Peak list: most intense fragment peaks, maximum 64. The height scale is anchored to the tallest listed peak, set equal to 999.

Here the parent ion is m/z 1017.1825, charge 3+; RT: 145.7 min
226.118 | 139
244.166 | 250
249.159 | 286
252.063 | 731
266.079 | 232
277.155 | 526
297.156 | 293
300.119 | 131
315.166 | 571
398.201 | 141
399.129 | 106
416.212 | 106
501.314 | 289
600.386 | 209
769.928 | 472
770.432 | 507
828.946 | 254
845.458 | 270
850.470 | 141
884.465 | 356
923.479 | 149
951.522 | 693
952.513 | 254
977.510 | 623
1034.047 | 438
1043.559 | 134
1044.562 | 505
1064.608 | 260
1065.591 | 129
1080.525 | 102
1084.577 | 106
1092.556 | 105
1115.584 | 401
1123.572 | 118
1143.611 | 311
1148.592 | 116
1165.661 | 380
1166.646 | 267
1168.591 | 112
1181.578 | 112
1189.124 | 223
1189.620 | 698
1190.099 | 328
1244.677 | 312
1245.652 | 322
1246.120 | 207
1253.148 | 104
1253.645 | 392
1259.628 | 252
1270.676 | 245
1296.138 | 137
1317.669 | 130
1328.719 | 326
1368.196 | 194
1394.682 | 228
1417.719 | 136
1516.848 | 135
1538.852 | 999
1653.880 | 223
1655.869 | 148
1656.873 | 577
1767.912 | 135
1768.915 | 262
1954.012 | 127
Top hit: NSLTEQFYLWNDPIYTITSYVTRPK
Reliability: near certain
PTMs: none | Calculated monoisotopic mass: 3048.5233 Da | Precursor error: +0.8 ppm | Intensity explained: 54% | Bonds covered: 18 of 24 | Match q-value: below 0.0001 | Protein's organism: Nematostella vectensis | Precursor neutral mass: 3048.526 Da
Fragment annotation:
244.166 y2
501.314 y4
600.386 y5
850.470 y7
951.522 y8
1064.608 y9
1165.661 y10
1328.719 y11
1538.852 y13
769.928 y13++
1653.880 y14
1767.912 y15
884.465 y15++
1954.012 y16
977.510 y16++
1034.047 y17++
1115.584 y18++
1189.124 y19++
1253.148 y20++
1317.669 y21++
1368.196 y22++
315.166 b3
416.212 b4
297.156 b3-H2O
398.201 b4-H2O
1394.682 b23-H2O++
249.159 internal YL-CO
277.155 internal YL
770.432 y13++ iso1
1768.915 y15 iso1

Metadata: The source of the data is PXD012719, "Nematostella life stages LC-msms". Species sampled: Nematostella vectensis. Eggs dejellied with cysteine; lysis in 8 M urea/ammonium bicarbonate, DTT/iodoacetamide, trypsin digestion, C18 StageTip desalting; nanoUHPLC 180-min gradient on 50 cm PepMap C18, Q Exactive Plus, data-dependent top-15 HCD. Peptides were generated by digestion with trypsin. Acquired with HCD fragmentation.